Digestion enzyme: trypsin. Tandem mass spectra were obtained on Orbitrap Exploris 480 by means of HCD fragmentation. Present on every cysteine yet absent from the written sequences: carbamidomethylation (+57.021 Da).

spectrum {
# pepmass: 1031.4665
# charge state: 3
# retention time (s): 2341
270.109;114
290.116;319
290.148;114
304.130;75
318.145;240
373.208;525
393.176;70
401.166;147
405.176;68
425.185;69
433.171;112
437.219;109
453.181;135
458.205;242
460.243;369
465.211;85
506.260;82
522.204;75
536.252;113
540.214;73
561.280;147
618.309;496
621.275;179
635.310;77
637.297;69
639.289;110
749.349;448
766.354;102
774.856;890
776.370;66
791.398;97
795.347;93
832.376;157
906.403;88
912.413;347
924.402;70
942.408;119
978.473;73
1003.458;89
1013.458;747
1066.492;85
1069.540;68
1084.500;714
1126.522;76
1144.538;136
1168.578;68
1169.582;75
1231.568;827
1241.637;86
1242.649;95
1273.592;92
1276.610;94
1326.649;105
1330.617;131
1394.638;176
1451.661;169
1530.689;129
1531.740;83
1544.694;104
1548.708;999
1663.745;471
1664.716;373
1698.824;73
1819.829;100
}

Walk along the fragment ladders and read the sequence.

The precursor, m/z 1031.4665 with charge state 3+, has neutral mass 3091.378 Da.

From a start of water plus a proton (19.018), the y ions read from the C-terminal end:
y? 373.208: +354.190 = unidentified residues
y? 460.243: +87.035 = S
y? 561.280: +101.037 = T
y? 618.309: +57.029 = G
y? 749.349: +131.040 = M
y? 912.413: +163.064 = Y
y? 1013.458: +101.045 = T
y? 1084.500: +71.042 = A
y? 1231.568: +147.068 = F
y? 1394.638: +163.070 = Y
y? 1451.661: +57.023 = G
y? 1548.708: +97.047 = P
y? 1663.745: +115.037 = D
y? 1819.829: +156.084 = perhaps R, or G + V (order unknown)
Between the last y ion and the whole peptide (MH+): 1272.56 = unidentified residues

b series read N-terminus first; origin at a proton (1.007):
b? 290.116: +289.109 = unidentified residues
b? 453.181: +163.065 = Y
b? 540.214: +87.033 = S
b? 639.289: +99.075 = V
b? 1144.538: +505.249 = unidentified residues
b? 1273.592: +129.054 = E
b? 1330.617: +57.025 = G
b? 1544.694: +214.077 = perhaps D + V (order unknown)

From b 1330.617, y 1663.745 and the neutral mass: 99.03 = V

These steps get as far as <gap 289.109>YSV<gap 505.249>EGVDPGYFATYMGTS<gap 354.190>, leaving the gaps open.

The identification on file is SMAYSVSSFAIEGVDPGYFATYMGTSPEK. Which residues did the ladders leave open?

- SMA: calculated 289.110, observed 289.109
- SSFAI: calculated 505.254, observed 505.249
- PEK: calculated 354.190, observed 354.190
Total: 3091.383 Da calculated, 3091.378 Da from the precursor.

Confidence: 99%
Interpreted peaks: 1548.708 is y14; 774.856 is y14^2; 1231.568 is y11; 1013.458 is y9; 1084.500 is y10; 373.208 is y3; 618.309 is y6; 1663.745 is y15; 749.349 is y7; 460.243 is y4; 912.413 is y8; 290.116 is b3; 318.145 is internal PGY; 621.275 is b6-H2O; 1394.638 is y12; 1451.661 is y13; 832.376 is y15^2; 561.280 is y5; 401.166 is internal EGVD; 1144.538 is b11; 453.181 is b4; 1330.617 is b13; 1530.689 is y14-H2O; 942.408 is b9-H2O; 270.109 is internal DPG; 536.252 is internal PGYFA; 433.171 is internal DPGY; 639.289 is b6; 1544.694 is b15; 766.354 is y14-NH3^2; 1819.829 is y17; 795.347 is b8-H2O; 1273.592 is b12; 465.211 is internal PGYF; 1066.492 is y10-H2O; 1126.522 is b11-H2O; 522.204 is b5-H2O; 540.214 is b5; 393.176 is internal SSFA; 637.297 is internal PGYFAT; 425.185 is a4